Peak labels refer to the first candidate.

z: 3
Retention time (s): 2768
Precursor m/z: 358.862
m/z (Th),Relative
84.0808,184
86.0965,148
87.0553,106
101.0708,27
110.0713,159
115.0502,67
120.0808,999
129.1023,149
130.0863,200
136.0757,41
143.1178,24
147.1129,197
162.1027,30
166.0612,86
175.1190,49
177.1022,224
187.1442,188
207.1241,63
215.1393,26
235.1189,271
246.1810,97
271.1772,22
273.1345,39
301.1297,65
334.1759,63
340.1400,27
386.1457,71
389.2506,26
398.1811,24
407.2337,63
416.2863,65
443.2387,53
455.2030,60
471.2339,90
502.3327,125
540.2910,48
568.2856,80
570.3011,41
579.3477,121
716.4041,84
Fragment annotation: 147.1129 (y1) | 246.1810 (y2) | 416.2863 (y4) | 579.3477 (y5) | 716.4041 (y6) | 407.2337 (y7++) | 115.0502 (b2) | 129.1023 (y1-H2O) | 130.0863 (y1-NH3) | 87.0553 (a2) | 207.1241 (int. PH-CO) | 235.1189 (int. PH) | 273.1345 (int. HY-CO) | 301.1297 (int. HY) | 334.1759 (int. YGI) | 398.1811 (int. PHY) | 455.2030 (int. PHYG) | 471.2339 (int. HYGI) | 568.2856 (int. PHYGI) | 84.0808 (K-NH3 immonium) | 86.0965 (L/I immonium) | 110.0713 (H immonium) | 120.0808 (F immonium) | 136.0757 (Y immonium)
Candidate: GGFPHYGIVK, confident
Backbone bonds with an ion: 7 of 9
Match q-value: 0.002
Neutral mass: 1073.564 Da
Termini: one end was not made by the enzyme

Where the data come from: Species of origin: Arabidopsis thaliana. The sample: genotype: DCS2 overexpression (YFP tag); treatment: immunoprecipitation bait DCS2 (YFP tag). Proteins were cut into peptides with trypsin. Instrument: Orbitrap Fusion; fragmentation: HCD.